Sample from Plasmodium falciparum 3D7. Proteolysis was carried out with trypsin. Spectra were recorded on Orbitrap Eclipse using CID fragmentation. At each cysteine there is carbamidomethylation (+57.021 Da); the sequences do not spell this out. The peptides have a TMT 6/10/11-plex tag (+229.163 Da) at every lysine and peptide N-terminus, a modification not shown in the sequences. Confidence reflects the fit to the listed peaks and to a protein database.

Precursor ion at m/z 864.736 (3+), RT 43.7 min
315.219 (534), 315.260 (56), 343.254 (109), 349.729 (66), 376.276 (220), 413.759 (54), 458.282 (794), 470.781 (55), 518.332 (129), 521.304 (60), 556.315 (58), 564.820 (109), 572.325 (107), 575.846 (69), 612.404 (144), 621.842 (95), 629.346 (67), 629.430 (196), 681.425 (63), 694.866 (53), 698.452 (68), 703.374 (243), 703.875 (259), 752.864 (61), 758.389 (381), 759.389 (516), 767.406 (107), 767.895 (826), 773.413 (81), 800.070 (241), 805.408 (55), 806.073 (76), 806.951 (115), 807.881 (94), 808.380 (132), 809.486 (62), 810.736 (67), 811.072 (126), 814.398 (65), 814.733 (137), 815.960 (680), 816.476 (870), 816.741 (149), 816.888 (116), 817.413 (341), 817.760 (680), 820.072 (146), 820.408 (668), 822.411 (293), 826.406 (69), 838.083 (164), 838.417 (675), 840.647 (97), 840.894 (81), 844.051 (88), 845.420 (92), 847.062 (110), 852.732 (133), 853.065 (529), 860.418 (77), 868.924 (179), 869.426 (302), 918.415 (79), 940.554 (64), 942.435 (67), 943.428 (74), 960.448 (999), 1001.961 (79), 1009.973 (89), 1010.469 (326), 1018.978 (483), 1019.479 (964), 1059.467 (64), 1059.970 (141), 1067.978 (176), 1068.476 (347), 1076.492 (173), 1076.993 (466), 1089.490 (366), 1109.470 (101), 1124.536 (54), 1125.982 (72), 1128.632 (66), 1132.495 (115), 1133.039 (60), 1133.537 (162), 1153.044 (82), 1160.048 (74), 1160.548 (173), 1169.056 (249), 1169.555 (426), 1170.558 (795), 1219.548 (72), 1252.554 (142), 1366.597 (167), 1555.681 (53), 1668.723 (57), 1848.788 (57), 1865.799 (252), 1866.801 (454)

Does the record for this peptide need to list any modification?
Yes, the peptide is modified: phosphorylation on S15.

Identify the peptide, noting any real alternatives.
IDNGESDEYNSTNQS(ph)PRK (0.99)

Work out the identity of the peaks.
960.448	b7
1019.479	y16-H3PO4 2+ iso1
767.895	y11-H3PO4 2+
458.282	b2
315.219	y3 2+
1018.978	y16-H3PO4 2+
1866.801	b15-H3PO4 iso1
758.389	b5
1089.490	b8
869.426	y13-H3PO4 2+ iso1
703.875	y10-H3PO4 2+ iso1
1865.799	b15-H3PO4
703.374	y10-H3PO4 2+
376.276	y1
629.430	y3
868.924	y13-H3PO4 2+
1076.492	y17-H3PO4 2+
1366.597	b10
612.404	y3-NH3
1252.554	b9
808.380	y11-H2O 2+ iso1
816.888	y11 2+
343.254	b1
564.820	y8-H3PO4 2+
572.325	b3
621.842	y9-H3PO4 2+
807.881	y11-H2O 2+
845.420	b6
943.428	b7-NH3
698.452	y4-H3PO4
629.346	b4
942.435	b7-H2O
1128.632	y8-H3PO4
349.729	y4-H3PO4 2+
940.554	y6-H3PO4
521.304	y7-H3PO4 2+
1668.723	b13
315.260	a1
470.781	y6-H3PO4 2+
413.759	y5-H3PO4 2+